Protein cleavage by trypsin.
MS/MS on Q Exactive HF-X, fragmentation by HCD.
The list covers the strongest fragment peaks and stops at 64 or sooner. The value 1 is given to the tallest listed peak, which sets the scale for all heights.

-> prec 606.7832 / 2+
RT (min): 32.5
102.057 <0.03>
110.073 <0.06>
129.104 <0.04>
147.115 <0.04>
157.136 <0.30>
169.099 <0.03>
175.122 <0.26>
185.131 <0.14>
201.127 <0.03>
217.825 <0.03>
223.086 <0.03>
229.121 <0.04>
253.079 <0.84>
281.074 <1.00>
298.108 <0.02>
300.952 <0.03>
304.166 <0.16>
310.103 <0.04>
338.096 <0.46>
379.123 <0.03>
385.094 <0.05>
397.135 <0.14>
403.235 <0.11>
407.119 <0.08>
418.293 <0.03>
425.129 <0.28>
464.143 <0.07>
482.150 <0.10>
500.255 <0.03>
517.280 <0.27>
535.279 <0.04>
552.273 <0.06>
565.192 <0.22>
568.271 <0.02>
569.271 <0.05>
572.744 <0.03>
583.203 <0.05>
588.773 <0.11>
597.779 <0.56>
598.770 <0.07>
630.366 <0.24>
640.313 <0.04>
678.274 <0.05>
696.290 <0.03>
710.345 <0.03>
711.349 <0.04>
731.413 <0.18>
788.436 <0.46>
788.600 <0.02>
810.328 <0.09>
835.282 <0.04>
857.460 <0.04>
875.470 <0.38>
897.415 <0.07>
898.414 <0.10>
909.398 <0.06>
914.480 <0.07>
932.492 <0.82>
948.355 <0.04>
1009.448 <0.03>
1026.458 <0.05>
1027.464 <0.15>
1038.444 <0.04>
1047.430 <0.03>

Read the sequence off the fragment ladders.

The precursor ion at m/z 606.7832 carries charge 2+, so its neutral mass is 1211.552 Da.

For the y series, read from the C-terminus and start from water plus a proton (19.018):
y1 175.122: +156.104 = R
y2 304.166: +129.044 = E
y3 403.235: +99.069 = V
y4 517.280: +114.045 = N
y5 630.366: +113.086 = L/I
y6 731.413: +101.047 = T
y7 788.436: +57.023 = G
y8 875.470: +87.034 = S
y9 932.492: +57.022 = G
Delta (MH+ - last y): 280.07 = a gap, not read here

Start at 1.007 (a proton) and follow the b series from the N-terminus:
b? 281.074: +280.067 = a gap, not read here
b? 338.096: +57.022 = G
b? 425.129: +87.033 = S
b? 482.150: +57.021 = G
b? 583.203: +101.053 = T
b? 696.290: +113.087 = L/I
b? 810.328: +114.038 = N
b? 909.398: +99.070 = V
b? 1038.444: +129.046 = E
The last b ion falls 156.10 short of MH+ minus water, which corresponds to R

Partial sequence: (280.067 Da)GSGTLNVER. Read L as L or I.

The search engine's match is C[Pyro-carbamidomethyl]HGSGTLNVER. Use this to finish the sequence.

The gap of 280.067 is C[Pyro-carbamidomethyl]H, calculated 280.063.
The whole peptide comes to 1211.535 Da, against 1211.552 measured.

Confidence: 0.90
Explained peaks: 102.057: Imm-E | 110.073: Imm-H | 175.122: y1 | 201.127: int VE-CO | 229.121: int VE | 253.079: a2 | 281.074: b2 | 304.166: y2 | 310.103: a3 | 338.096: b3 | 397.135: a4 | 403.235: y3 | 407.119: b4-H2O | 425.129: b4 | 464.143: b5-H2O | 482.150: b5 | 500.255: y4-NH3 | 517.280: y4 | 535.279: y10++ | 565.192: b6-H2O | 583.203: b6 | 597.779: prec-H2O++ | 630.366: y5 | 678.274: b7-H2O | 696.290: b7 | 731.413: y6 | 788.436: y7 | 810.328: b8 | 857.460: y8-H2O | 875.470: y8 | 909.398: b9 | 914.480: y9-H2O | 932.492: y9 | 1038.444: b10